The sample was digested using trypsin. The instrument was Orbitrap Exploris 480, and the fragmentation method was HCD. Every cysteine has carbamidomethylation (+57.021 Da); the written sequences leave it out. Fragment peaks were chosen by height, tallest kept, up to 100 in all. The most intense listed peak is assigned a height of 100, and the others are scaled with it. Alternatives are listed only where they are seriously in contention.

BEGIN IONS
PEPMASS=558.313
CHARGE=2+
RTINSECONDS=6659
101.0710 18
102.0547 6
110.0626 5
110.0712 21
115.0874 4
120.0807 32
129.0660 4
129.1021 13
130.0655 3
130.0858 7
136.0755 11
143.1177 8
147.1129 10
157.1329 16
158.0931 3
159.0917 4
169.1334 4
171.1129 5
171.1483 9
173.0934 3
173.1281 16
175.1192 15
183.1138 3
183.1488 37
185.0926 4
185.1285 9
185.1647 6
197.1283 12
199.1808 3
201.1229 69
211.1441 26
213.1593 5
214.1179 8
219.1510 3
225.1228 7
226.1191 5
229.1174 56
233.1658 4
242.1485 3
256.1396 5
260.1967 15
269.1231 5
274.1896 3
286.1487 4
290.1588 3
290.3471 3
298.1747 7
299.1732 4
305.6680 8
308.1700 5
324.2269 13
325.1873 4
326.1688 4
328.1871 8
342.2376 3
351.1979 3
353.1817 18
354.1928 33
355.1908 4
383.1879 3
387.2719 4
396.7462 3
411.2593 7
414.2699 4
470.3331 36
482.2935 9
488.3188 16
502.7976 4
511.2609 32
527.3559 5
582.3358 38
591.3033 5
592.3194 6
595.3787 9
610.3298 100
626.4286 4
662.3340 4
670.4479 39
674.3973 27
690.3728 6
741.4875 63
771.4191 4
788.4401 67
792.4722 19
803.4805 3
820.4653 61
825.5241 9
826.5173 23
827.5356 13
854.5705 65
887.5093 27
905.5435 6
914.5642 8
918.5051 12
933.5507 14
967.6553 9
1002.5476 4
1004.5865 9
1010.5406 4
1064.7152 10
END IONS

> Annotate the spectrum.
{"175.1192": "y(1) +R", "274.1896": "y(2) +V", "387.2719": "y(3) +L", "488.3188": "y(4) +T", "674.3973": "y(5) +W", "788.4401": "y(6) +N", "887.5093": "y(7) +V", "229.1174": "b(2) +DL", "328.1871": "b(3) +V", "158.0931": "y(1)-NH3", "771.4191": "y(6)-NH3", "201.1229": "a(2)", "159.0917": "immonium W"}

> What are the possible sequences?
#1 DLVNWTLVR - 0.99
Apparently also in the isolation window: ERPQVPILALSPIIK/3 at m/z 558.68, with y(1) 147.1129, y(2) 260.1967, b(2) 286.1487, y(4) 470.3331, b(4) 511.2609, b(5) 610.3298, y(6) 670.4479, y(7) 741.4875, b(7) 820.4653, y(8) 854.5705, b(8) 933.5507, y(9) 967.6553, b(9) 1004.5865